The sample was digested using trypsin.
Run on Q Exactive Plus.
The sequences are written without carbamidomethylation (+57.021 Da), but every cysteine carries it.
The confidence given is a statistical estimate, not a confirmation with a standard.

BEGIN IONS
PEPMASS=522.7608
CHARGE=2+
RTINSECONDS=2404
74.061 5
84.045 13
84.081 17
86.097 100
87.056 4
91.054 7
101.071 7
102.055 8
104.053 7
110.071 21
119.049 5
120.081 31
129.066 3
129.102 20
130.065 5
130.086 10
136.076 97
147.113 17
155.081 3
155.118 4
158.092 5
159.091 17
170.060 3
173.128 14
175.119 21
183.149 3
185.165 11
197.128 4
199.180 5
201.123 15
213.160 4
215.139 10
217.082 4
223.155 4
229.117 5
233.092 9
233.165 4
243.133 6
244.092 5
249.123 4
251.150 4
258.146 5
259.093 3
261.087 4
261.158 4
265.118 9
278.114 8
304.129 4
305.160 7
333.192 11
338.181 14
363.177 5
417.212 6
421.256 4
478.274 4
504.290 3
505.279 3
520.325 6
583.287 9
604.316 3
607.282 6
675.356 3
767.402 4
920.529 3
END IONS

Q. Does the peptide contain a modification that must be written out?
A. No, there is none to report.

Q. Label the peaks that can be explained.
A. 147.113 = y1 +K, 333.192 = y2 +W, 583.287 = y4 +SY, 767.402 = y6 +AI, 278.114 = b2 +YN, 129.102 = y1-H2O, 130.086 = y1-NH3, 261.087 = b2-NH3, 173.128 = internal-IS-CO, 201.123 = internal-IS, 84.081 = imm K-NH3, 86.097 = imm L/I, 87.056 = imm N, 136.076 = imm Y, 159.091 = imm W

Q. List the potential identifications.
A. YNAISYWK (0.95)